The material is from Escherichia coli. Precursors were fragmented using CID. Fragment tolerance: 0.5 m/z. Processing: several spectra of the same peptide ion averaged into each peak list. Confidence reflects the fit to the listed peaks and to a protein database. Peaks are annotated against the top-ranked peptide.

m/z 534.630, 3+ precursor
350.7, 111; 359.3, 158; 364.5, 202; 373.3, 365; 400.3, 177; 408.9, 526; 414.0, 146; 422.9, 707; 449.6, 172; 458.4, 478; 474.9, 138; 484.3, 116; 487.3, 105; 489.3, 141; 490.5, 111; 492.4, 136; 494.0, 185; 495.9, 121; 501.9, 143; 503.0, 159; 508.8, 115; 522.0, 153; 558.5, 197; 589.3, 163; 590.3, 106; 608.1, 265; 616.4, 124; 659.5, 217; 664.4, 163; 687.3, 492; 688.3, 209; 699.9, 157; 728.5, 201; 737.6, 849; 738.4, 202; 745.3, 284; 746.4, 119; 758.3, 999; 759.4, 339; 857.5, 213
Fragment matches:
| m/z | ion |
|---|---|
| 487.3 | y5 |
| 616.4 | y6 |
| 687.3 | y7 |
| 758.3 | y8 |
| 857.5 | y9 |
| 659.5 | y13++ |
| 737.6 | y15++ |
| 745.3 | b7 |
| 373.3 | b7++ |
| 422.9 | b8++ |
| 458.4 | b9++ |
| 494.0 | b10++ |
| 558.5 | b11++ |
| 664.4 | b13++ |
| 608.1 | b6 or b12++ |
| 699.9 | b14++ or y14-H2O++ |
| 728.5 | b15++ or y15-H2O++ |
| 688.3 | y7 M+1 |
| 746.4 | b7 M+1 |
| 759.4 | y8 M+1 |
Peptide: KGVHEGHVAAEVIAGK
Conf.: 99%
Mods: none
Chemical formula: C70H116N22O21
Theoretical neutral mass: 1600.8685 Da
Explained intensity: 67%
Cleavages seen: 8 of 15
Taxon: Escherichia coli